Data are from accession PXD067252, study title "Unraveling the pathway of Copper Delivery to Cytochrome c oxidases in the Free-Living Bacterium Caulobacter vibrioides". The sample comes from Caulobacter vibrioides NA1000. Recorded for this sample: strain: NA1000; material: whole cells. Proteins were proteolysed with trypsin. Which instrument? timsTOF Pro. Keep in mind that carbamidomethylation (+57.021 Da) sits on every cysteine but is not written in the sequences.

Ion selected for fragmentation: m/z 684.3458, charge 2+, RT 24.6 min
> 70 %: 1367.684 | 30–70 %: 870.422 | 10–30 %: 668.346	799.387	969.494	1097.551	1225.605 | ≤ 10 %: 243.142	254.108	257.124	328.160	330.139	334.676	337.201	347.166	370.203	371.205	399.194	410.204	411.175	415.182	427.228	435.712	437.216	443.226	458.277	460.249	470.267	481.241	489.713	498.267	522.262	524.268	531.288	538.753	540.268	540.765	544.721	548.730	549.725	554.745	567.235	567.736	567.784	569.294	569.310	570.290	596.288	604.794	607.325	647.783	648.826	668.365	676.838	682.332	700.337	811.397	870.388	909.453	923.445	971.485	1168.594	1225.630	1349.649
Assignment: AAGAQVAMHAIGDR (99%)
Modifications: none
Calculated monoisotopic mass: 1366.6776 Da
Intensity explained: 82%
Bond coverage: 11 of 13
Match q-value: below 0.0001
From protein: Metal-dependent hydrolase (CCNA_00695, A0A0H3C7L1)
Location: 340-353
Neutral mass: 1366.677 Da
Order not shown by the fragments: G12-R14
Ions assigned:
- 257.124: GAQ internal
- 328.160: AGAQ internal
- 330.139: y3-NH3
- 347.166: y3
- 371.205: a5
- 399.194: b5
- 410.204: b9-H2O^2+
- 435.712: y8^2+
- 443.226: y4-NH3
- 460.249: y4
- 470.267: a6
- 481.241: b6-NH3
- 498.267: b6
- 531.288: y5
- 540.268: y10-H2O^2+
- 540.765: y10-NH3^2+
- 569.310: b7
- 604.794: y12-NH3^2+
- 648.826: y13^2+
- 668.346: y6
- 682.332: b8-H2O
- 700.337: b8
- 799.387: y7
- 870.422: y8
- 969.494: y9
- 1097.551: y10
- 1168.594: y11
- 1225.605: y12
- 1367.684: precursor